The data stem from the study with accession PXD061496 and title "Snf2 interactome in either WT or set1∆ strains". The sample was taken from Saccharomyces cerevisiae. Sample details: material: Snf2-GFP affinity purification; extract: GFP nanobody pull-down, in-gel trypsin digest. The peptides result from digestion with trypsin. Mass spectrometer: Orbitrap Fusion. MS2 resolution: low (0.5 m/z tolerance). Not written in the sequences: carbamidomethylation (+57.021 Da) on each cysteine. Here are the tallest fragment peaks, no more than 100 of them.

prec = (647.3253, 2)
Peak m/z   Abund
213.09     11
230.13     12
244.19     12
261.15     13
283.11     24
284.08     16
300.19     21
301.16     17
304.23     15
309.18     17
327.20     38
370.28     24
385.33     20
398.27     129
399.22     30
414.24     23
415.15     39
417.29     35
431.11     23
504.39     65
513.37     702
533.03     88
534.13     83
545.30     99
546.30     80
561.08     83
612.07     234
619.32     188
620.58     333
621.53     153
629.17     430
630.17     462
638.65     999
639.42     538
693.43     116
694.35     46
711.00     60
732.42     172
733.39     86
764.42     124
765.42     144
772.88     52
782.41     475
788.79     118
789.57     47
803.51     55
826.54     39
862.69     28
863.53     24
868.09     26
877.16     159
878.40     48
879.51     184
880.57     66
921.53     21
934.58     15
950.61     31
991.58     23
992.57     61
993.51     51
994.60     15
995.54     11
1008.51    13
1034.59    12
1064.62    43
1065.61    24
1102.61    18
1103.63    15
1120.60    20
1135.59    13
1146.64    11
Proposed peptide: QTNAFLDSLT[+27.9949]R (confidence 0.85); or anything else (confidence 0.15)
Modifications: formylation on T10; Share of listed intensity explained: 30%; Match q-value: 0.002; Protein match: Transcription regulatory protein SNF2 (SNF2, P22082); Location: 685-695
Peak labels: 417.29 [y3]; 504.39 [y4]; 619.32 [y5]; 732.42 [y6]; 879.51 [y7]; 950.61 [y8]; 1064.62 [y9]; 533.03 [y9^2]; 415.15 [b4]; 327.20 [b3-NH3]; 398.27 [b4-NH3]; 545.30 [b5-NH3]; 638.65 [p-H2O^2]; 733.39 [y6 13C]; 880.57 [y7 13C]; 1065.61 [y9 13C]